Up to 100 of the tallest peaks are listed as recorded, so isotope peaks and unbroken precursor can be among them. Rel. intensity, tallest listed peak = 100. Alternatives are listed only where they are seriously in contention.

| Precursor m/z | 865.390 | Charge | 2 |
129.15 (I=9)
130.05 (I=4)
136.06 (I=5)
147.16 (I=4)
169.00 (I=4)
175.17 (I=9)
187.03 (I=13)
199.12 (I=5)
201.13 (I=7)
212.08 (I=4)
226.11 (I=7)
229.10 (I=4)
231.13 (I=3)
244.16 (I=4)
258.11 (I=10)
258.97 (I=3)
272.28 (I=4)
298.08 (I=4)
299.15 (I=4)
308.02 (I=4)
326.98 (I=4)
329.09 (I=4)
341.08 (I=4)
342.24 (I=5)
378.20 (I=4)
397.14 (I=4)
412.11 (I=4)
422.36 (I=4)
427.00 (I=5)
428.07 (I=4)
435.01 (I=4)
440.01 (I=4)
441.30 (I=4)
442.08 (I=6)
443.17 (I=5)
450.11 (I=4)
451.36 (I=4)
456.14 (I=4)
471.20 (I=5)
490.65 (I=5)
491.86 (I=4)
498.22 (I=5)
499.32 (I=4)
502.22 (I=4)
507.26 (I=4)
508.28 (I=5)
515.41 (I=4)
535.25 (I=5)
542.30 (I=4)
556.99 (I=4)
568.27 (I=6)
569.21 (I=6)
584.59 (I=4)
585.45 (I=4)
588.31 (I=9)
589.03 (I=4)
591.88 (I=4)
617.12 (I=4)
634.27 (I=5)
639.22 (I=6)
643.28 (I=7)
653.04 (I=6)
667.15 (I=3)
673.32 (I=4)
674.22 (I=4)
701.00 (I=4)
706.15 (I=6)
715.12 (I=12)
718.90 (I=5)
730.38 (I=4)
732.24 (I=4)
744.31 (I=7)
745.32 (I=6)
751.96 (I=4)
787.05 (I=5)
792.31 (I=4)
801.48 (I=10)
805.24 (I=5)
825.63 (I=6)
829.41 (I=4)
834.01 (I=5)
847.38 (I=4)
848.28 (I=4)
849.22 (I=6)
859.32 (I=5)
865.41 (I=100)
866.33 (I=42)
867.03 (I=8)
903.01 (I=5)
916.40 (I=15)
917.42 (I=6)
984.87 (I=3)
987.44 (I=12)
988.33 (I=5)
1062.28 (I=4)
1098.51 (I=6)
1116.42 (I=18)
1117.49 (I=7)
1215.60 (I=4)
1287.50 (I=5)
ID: no reliable match
Neutral mass: 1728.765 Da

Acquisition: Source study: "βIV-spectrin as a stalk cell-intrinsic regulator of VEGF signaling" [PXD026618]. The sample under study is from Mus musculus. Instrument for these spectra: Orbitrap Fusion Lumos. Fragment masses are of low resolution, good to about 0.5 m/z.